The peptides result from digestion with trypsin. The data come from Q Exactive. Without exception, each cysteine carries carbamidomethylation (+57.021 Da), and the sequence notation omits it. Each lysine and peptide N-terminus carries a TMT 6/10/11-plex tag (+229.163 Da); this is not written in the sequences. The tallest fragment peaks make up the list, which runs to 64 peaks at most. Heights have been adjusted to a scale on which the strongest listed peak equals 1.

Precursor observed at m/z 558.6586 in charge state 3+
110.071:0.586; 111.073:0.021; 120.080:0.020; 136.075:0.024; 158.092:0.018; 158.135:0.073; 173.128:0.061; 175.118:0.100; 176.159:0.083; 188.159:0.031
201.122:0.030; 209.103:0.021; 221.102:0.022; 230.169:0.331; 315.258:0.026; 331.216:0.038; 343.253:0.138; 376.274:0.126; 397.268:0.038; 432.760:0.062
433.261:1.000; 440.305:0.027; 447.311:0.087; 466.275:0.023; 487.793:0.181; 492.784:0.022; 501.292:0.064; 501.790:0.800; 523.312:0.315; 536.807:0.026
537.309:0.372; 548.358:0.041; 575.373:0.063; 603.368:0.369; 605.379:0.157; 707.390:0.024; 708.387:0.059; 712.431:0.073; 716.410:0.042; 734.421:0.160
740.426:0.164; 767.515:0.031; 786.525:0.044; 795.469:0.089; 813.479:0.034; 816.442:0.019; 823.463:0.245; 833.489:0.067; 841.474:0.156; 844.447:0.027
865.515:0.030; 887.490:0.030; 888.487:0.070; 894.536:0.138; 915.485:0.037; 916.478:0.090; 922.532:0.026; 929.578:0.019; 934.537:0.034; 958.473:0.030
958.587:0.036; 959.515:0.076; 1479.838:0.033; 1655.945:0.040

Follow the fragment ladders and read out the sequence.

The neutral mass of the precursor (m/z 558.6586, 3+) is 1672.954 Da.

Beginning at water plus a proton (19.018), read the y ions from the C-terminus:
y1 376.274: +357.256 = K(+229.16)
y2 447.311: +71.037 = A
y3 548.358: +101.047 = T
y4 605.379: +57.021 = G
y5 734.421: +129.042 = E
y6 833.489: +99.068 = V
y7 934.537: +101.048 = T
What remains between the final y ion and the whole peptide (MH+)? 739.42 = an unresolved gap

Start at 1.007 (a proton) and follow the b series from the N-terminus:
b1 343.253: +342.246 = L/I with the terminal +229.16
b2 440.305: +97.052 = P
b3 603.368: +163.063 = Y
b4 740.426: +137.058 = H
b5 841.474: +101.048 = T

Answer: the peptide is LPYHTVEGTAK, with calculated mass 1672.955 Da. Caveat: nothing in these steps tells L from I.

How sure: near certain
Fragment ions: 376.27 y1 +K; 447.31 y2 +A; 548.36 y3 +T; 605.38 y4 +G; 734.42 y5 +E; 833.49 y6 +V; 934.54 y7 +T; 343.25 b1 +L; 440.31 b2 +P; 603.37 b3 +Y; 740.43 b4 +H; 841.47 b5 +T; 716.41 y5-H2O; 823.46 b5-H2O; 922.53 b6-H2O; 315.26 a1; 575.37 a3; 712.43 a4; 813.48 a5; 110.07 H immonium; 136.08 Y immonium; 230.17 tag ion; 111.07 H immonium 13C